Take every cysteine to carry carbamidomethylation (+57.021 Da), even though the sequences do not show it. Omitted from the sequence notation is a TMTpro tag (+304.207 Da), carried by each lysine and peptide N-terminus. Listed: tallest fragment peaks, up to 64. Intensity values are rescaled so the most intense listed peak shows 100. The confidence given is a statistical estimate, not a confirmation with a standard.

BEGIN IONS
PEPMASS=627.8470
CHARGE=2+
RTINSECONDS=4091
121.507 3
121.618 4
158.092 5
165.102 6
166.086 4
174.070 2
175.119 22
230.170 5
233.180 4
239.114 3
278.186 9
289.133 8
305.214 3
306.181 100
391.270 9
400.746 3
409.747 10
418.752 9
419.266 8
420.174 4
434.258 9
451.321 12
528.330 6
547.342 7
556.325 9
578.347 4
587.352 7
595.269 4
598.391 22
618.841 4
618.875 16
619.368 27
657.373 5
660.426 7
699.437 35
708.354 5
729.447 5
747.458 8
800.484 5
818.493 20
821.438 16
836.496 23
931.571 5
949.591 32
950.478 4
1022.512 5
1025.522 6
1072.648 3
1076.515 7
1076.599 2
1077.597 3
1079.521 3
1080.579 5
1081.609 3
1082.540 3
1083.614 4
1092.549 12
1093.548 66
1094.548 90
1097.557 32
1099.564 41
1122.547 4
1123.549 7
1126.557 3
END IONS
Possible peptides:
1. ELLSAMMR	99%
PTMs: only the fixed ones
Chemical formula: C47[13C]7H96N12[15N]2O15S2
Calculated monoisotopic mass: 1253.6797 Da
Precursor mass error: -0.2 ppm
Cleavages seen: 6 of 7
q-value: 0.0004
Protein match: Guanine nucleotide-binding protein G(o) subunit alpha (Gnao1, P18872)
Specificity: one end was not made by the enzyme
Fragment ions: y1-17 at 158.092 | y1 at 175.119 | y2-17 at 289.133 | intact tag at 305.214 | y3-17 at 420.174 | b1 at 434.258 | b2 at 547.342 | y5 at 595.269 | precursor-18^2 at 618.841 | b3 at 660.426 | y6 at 708.354 | b4-18 at 729.447 | b4 at 747.458 | b5-18 at 800.484 | b5 at 818.493 | y7 at 821.438 | b7 at 1080.579

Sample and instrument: The analysed material came from Mus musculus. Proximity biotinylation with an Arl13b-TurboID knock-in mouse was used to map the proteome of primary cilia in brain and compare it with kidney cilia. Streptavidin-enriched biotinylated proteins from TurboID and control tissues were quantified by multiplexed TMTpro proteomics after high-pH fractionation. The sample: extract: streptavidin-enriched biotinylated proteins; fraction: fraction 9. Digestion was done with trypsin. Fragmentation: HCD.